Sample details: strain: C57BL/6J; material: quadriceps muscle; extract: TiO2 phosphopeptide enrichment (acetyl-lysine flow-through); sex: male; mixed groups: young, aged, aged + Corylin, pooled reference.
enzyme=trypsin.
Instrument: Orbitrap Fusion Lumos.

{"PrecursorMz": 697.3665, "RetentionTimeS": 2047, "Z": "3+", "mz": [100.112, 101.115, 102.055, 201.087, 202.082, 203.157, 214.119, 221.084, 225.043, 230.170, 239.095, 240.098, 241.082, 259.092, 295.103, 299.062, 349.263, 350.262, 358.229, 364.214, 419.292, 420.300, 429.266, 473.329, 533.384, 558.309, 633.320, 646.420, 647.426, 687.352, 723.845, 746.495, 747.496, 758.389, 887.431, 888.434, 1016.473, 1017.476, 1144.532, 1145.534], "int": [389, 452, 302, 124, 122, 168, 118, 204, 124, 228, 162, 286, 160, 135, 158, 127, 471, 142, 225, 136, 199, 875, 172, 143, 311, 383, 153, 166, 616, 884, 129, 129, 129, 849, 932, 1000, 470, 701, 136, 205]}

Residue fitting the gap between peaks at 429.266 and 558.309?
The gap amounts to 129.043; the matching residue is glutamate (E) at residue mass 129.043.

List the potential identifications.
[TMT6plex]-QAEEAEEQSNANLAK[TMT6plex]
Assignment confidence: high
Competing matches: none in contention

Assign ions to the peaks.
b1: 358.229
b2: 429.266
b3: 558.309
b4: 687.352
b5: 758.389
b6: 887.431
b7: 1016.473
b8: 1144.532
Imm-E: 102.055
intact tag: 230.170
b6 isotope: 888.434

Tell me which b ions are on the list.
b1, b2, b3, b4, b5, b6, b7 and b8.

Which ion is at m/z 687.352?
You are looking at b4 at m/z 687.352, which corresponds to the first 4 residues (QAEE), charge 1+.

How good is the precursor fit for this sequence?
By calculation the m/z is 697.3637, which means an error of +4.0 ppm.